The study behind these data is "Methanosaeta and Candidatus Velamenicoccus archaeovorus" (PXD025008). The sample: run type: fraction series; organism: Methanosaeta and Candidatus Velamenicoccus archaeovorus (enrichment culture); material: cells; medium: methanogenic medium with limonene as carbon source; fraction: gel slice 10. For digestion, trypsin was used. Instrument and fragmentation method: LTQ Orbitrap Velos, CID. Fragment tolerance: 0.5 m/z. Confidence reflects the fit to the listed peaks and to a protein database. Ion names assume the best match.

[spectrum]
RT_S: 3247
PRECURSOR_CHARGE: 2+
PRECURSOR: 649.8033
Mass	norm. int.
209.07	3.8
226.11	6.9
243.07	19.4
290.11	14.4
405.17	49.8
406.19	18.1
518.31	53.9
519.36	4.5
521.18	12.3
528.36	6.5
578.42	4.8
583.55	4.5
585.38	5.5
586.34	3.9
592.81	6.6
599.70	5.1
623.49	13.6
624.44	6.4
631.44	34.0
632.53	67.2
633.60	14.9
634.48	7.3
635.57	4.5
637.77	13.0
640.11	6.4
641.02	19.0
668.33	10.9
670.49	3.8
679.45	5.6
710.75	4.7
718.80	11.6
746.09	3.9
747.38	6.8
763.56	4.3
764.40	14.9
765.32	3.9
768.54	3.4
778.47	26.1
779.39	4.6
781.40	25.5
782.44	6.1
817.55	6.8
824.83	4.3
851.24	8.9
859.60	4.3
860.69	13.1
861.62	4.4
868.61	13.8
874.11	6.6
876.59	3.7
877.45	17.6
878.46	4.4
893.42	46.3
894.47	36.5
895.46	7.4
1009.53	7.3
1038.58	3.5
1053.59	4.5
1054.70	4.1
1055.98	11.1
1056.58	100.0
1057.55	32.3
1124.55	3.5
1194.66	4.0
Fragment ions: 290.11 is y2 +DR, 405.17 is y3 +N[+0.9840], 518.31 is y4 +L, 631.44 is y5 +I, 778.47 is y6 +F, 893.42 is y7 +D, 1056.58 is y8 +Y, 592.81 is y9²⁺ +Q, 243.07 is b2 +NQ, 406.19 is b3 +Y, 521.18 is b4 +D, 668.33 is b5 +F, 781.40 is b6 +I, 1009.53 is b8 +LN[+0.9840], 1124.55 is b9 +D, 1038.58 is y8-H2O, 226.11 is b2-NH3, 764.40 is b6-NH3, 877.45 is b7-NH3, 641.02 is prec-H2O²⁺, 519.36 is y4+i, 765.32 is b6-NH3+i, 779.39 is y6+i, 782.44 is b6+i, 878.46 is b7-NH3+i, 1057.55 is y8+i
Sequences that fit:
#1 NQYDFILN[+0.9840]DR (confidence 0.98)
Mods: deamidation on N8 | Chemical formula: C57H83N15O20 | Monoisotopic mass: 1297.5939 Da | Precursor mass error: -1.4 ppm | Intensity explained: 61% | Cleavages seen: 9 of 9 | Neutral mass: 1297.592 Da